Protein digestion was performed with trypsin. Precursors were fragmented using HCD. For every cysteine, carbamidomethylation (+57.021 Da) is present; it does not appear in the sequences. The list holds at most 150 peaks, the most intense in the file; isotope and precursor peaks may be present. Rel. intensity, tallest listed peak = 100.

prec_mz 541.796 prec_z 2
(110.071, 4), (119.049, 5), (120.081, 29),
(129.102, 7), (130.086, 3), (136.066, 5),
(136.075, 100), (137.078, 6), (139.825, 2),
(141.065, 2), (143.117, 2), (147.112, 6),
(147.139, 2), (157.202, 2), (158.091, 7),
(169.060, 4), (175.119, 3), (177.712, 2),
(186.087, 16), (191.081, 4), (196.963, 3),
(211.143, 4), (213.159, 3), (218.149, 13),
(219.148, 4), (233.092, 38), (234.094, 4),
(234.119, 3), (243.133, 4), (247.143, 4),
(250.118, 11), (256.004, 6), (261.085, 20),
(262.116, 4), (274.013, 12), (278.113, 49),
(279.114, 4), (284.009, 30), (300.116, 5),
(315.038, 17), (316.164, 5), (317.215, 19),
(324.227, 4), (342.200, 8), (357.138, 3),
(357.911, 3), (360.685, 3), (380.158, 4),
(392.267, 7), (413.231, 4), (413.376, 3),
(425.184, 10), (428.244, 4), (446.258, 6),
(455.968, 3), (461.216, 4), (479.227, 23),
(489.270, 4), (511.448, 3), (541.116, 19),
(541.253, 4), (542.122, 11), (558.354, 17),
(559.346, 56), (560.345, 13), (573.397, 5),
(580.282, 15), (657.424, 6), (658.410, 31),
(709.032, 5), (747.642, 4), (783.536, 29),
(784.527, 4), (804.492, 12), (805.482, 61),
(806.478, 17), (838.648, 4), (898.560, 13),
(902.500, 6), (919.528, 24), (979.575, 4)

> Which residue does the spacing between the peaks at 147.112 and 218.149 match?
The difference is 71.037, which corresponds to alanine (A), residue mass 71.037.

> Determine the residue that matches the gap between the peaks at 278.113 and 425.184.
Subtraction gives 147.071, which matches the residue mass of phenylalanine (F) (147.068).

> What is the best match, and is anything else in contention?
  YNFVLQ[Deamidated]VAK, high, 99%

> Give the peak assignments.
120.08 imm F, 129.10 y1-H2O, 130.09 y1-NH3, 136.08 imm Y, 137.08 imm Y iso1, 147.11 y1, 213.16 internal VL, 218.15 y2, 219.15 internal FV-CO, 243.13 internal LQ[Deamidated], 247.14 internal FV, 250.12 a2, 261.09 b2-NH3, 262.12 internal NF, 278.11 b2, 279.11 b2 iso1, 317.22 y3, 342.20 internal VLQ[Deamidated], 425.18 b3, 446.26 y4, 489.27 internal FVLQ[Deamidated], 559.35 y5, 560.35 y5 iso1, 658.41 y6, 805.48 y7, 806.48 y7 iso1, 902.50 y8-NH3, 919.53 y8

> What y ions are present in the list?
y1, y2, y3, y4, y5, y6, y7 and y8.

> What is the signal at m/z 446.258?
The ion at m/z 446.258 is y4, corresponding to the last 4 residues (QVAK), charge 1+.

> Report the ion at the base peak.
That peak, m/z 136.075, is imm Y: the immonium ion of tyrosine.

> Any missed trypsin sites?
No missed sites.